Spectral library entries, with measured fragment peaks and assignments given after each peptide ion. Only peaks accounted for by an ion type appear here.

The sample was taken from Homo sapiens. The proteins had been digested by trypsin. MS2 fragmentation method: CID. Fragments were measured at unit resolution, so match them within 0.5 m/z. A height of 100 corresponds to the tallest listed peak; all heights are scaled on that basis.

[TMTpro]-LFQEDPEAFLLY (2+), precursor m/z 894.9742
618.01 19 b8^2
804.61 100 b4-H2O
937.77 6 b5
1163.92 4 b7
1234.87 9 b8
1381.96 9 b9
1495.06 3 b10
Est. probability: 99%

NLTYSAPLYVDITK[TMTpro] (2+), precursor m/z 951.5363
451.37 15 y1
552.40 15 y2
627.22 4 y8^2
632.37 12 b6-H2O
650.47 8 b6
665.59 5 y3
780.59 19 y4
787.63 5 y11^2
838.20 9 y12^2
879.64 18 y5
942.74 4 p-H2O^2
995.66 7 a9
1023.66 4 b9
1042.71 11 y6
1043.54 4 y6+i
1122.73 5 b10
1252.84 100 y8
1253.83 18 y8+i
1323.93 8 y9
1324.89 4 y9+i
1350.89 5 b12
1411.01 11 y10
Est. probability: 99%